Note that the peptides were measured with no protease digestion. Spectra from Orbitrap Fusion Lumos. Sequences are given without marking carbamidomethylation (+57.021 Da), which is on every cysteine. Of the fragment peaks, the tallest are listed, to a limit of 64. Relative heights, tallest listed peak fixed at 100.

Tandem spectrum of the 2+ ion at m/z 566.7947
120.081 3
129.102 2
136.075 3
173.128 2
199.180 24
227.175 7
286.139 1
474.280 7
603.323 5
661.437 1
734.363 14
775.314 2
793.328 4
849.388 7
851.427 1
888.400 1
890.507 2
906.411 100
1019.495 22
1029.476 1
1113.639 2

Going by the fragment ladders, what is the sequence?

The precursor is at m/z 566.7947, its charge is 2+, and its neutral mass is 1131.575 Da.

In the y series, reading runs from the C-terminus and begins at water plus a proton (19.018):
y ion 474.280: +455.262 = an unassigned stretch
y ion 603.323: +129.043 = E
y ion 734.363: +131.040 = M
y ion 849.388: +115.025 = D
y ion 906.411: +57.023 = G
y ion 1019.495: +113.084 = L/I
What remains between the final y ion and the whole peptide (MH+)? 113.09 = L/I

Combined: LLGDME(455.262 Da). These steps give only the mass of each gap. I and L are not distinguished.

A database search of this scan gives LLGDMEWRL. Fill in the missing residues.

WRL weighs 455.264, for the gap of 455.262.
Peptide mass: 1131.575 Da (calculated).

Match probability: 99%
Peak assignments: {"a2": 199.180, "b2": 227.175, "internal LGD": 286.139, "y3": 474.280, "y4": 603.323, "y5": 734.363, "y6": 849.388, "y7-H2O": 888.400, "y7": 906.411, "y8": 1019.495}